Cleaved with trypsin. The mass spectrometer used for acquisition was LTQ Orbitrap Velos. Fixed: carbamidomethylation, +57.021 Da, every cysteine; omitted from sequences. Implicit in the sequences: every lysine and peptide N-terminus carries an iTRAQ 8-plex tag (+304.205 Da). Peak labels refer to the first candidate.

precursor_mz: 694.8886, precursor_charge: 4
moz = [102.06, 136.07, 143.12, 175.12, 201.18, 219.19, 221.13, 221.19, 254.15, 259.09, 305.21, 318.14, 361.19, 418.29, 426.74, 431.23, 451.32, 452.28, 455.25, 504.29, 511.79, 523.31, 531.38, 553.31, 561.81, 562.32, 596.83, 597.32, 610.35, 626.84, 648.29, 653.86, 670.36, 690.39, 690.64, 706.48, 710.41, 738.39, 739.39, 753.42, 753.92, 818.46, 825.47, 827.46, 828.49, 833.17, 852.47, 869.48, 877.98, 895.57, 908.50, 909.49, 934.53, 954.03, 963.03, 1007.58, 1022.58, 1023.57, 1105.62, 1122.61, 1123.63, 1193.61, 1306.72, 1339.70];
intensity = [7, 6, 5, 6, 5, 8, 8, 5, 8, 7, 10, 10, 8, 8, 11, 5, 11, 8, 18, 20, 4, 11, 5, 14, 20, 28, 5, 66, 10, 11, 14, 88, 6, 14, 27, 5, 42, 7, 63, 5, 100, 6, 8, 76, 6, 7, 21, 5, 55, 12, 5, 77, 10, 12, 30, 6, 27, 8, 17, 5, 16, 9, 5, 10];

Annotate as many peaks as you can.
ion	m/z
y1	175.12
y3	706.48
y6	1007.58
y6++	504.29
y7	1122.61
y7++	561.81
y8++	597.32
y9	1306.72
y9++	653.86
y10++	710.41
y11++	753.92
y12++	827.46
y13++	877.98
y14++	934.53
y15++	963.03
b1	452.28
b2	523.31
b3	610.35
b4	739.39
b5	852.47
b6	909.49
b7	1022.58
b8	1123.63
y12-H2O++	818.46
y13-NH3++	869.48
y15-H2O++	954.03
b8-H2O	1105.62
b10-H2O	1339.70
precursor-H2O++++	690.39
precursor-NH3++++	690.64
imm E	102.06

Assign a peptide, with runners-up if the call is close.
FASELGLTFSILADEGDKVR, probability 99%

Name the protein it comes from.
thioredoxin-dependent peroxiredoxin (PTTT1_LOCUS19093, A0A8J9S3Y2), residues 110 to 129.

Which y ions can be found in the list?
y1, y3, y6, y7, y8, y9, y10, y11, y12, y13, y14 and y15.

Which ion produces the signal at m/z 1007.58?
m/z 1007.58 is y6: the last 6 residues (EGDKVR), charge 1+.